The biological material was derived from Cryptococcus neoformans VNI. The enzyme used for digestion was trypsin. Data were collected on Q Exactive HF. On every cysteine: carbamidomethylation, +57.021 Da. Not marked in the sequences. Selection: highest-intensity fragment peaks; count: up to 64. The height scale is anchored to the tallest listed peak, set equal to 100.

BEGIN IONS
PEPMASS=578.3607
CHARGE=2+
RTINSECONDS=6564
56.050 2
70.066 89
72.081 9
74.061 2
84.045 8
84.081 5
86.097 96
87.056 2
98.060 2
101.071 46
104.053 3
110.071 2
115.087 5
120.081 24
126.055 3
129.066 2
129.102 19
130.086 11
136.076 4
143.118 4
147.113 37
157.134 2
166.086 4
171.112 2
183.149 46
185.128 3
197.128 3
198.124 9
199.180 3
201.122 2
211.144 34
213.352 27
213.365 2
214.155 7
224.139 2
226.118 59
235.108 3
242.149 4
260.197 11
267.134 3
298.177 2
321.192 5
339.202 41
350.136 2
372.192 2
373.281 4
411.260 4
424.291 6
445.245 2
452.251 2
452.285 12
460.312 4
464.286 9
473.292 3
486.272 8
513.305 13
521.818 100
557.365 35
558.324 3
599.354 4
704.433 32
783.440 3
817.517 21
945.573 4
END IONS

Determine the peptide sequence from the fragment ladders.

Converting the precursor at m/z 578.3607 (2+) to neutral mass gives 1154.707 Da.

y series, read from the C-terminus, beginning at water plus a proton (19.018):
y1 147.113: +128.095 = K
y2 260.197: +113.084 = L/I
y3 373.281: +113.084 = L/I
y4 460.312: +87.031 = S
y5 557.365: +97.053 = P
y6 704.433: +147.068 = F
y7 817.517: +113.084 = L/I
y8 945.573: +128.056 = Q
Intact peptide (MH+) less the final y ion: 210.14 = a mass that would fit L/I + P

The b-ion series, read from the N-terminus, with a start of 1.007 (one proton):
b2 211.144: +210.137 = a mass that would fit L/I + P
b3 339.202: +128.058 = Q
b4 452.285: +113.083 = L/I
b5 599.354: +147.069 = F
b7 783.440: +184.086 = a mass that would fit P + S
How far from the last b ion to MH+ minus water? 354.26 = a stretch that the mass alone does not identify

These steps get as far as [gap 210.137]QLFPSLLK, leaving the gaps open. Mass does not tell L from I, so L stands for either.

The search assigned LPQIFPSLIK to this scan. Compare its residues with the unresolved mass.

LP accounts for the 210.137 gap (calc. 210.137).
Total: 1154.706 Da calculated, 1154.707 Da from the precursor.

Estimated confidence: 0.99
What each peak is:
147.113 y1
260.197 y2
373.281 y3
460.312 y4
557.365 y5
704.433 y6
817.517 y7
945.573 y8
473.292 y8(2+)
521.818 y9(2+)
211.144 b2
339.202 b3
452.285 b4
599.354 b5
783.440 b7
129.102 y1-18
130.086 y1-17
464.286 y8-18(2+)
513.305 y9-17(2+)
321.192 b3-18
183.149 a2
424.291 a4
198.124 int(PQ-28)
201.122 int(SL)
214.155 int(QI-28)
226.118 int(PQ)
242.149 int(QI)
298.177 int(PSL)
411.260 int(PSLI)
445.245 int(IFPS)
486.272 int(PQIF)
70.066 immonium P
84.045 immonium Q-17
84.081 immonium K-17
86.097 immonium L/I
101.071 immonium Q
120.081 immonium F